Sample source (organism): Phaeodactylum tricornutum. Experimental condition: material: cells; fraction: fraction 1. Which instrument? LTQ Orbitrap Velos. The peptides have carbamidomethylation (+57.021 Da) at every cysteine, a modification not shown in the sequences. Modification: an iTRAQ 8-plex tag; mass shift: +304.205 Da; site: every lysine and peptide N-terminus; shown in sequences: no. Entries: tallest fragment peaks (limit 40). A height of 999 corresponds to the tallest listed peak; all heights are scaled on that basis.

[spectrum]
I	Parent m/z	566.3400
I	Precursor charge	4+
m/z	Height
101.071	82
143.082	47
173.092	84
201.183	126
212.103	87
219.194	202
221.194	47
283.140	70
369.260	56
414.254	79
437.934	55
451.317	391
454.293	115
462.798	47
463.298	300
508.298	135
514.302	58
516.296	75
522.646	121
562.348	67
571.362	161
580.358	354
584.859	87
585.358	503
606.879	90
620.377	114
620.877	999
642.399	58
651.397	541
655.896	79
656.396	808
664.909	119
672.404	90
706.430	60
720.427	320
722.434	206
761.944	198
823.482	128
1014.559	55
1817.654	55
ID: KSTPFAAQTAAEK (confidence 99%)
Elemental formula: C80[13C]21H168N25[15N]3O29
Calculated monoisotopic mass: 2261.3148 Da
Share of listed intensity explained: 72%
Bonds covered: 10 of 12
Measured neutral mass: 2261.331 Da
Interpreted peaks: 451.317 (y1 +K), 580.358 (y2 +E), 651.397 (y3 +A), 722.434 (y4 +A), 823.482 (y5 +T), 369.260 (b1(2+) +K), 463.298 (b3(2+) +ST), 585.358 (b5(2+) +PF), 620.877 (b6(2+) +A), 656.396 (b7(2+) +A), 720.427 (b8(2+) +Q), 562.348 (y2-H2O), 454.293 (b3-H2O(2+)), 761.944 (b9-H2O(2+)), 143.082 (internal AA), 173.092 (internal TA), 101.071 (immonium Q)